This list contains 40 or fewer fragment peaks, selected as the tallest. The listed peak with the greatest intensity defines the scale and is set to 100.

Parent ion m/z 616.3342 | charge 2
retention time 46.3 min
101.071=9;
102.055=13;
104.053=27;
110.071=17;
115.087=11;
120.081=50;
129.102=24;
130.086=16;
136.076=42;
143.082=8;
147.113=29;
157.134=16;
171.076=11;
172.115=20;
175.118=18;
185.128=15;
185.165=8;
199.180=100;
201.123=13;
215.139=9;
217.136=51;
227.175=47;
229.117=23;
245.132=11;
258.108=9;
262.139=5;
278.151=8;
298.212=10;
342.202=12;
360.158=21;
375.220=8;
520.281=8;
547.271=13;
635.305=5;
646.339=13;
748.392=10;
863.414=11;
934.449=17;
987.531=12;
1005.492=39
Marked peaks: y1 +K = 147.113 | y2 +D = 262.139 | y3 +L = 375.220 | y5 +GD = 547.271 | y6 +V = 646.339 | y9 +DLL = 987.531 | b2 +ML = 245.132 | b3 +D = 360.158 | y1-18 = 129.102 | y1-17 = 130.086 | a2 = 217.136 | int LDL = 342.202 | imm M = 104.053
Peptide candidates: {"MLDLLVGDLDK": "99%"}
Calculated monoisotopic mass: 1230.6530 Da | Matched intensity: 31% | Backbone bonds with an ion: 7 of 10 | Termini: one end was not made by the enzyme

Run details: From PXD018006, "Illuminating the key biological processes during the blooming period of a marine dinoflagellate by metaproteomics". The sample was taken from Prorocentrum donghaiense. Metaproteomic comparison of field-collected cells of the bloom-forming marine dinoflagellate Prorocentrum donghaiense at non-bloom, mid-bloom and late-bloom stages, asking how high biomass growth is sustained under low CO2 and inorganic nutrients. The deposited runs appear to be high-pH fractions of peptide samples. Experimental condition: material: cells (field phytoplankton); setting: coastal sea, dinoflagellate bloom area; extract: tryptic peptides, high-pH reversed-phase fraction. Enzymatic digestion was performed using trypsin. Instrument: Q Exactive HF, HCD.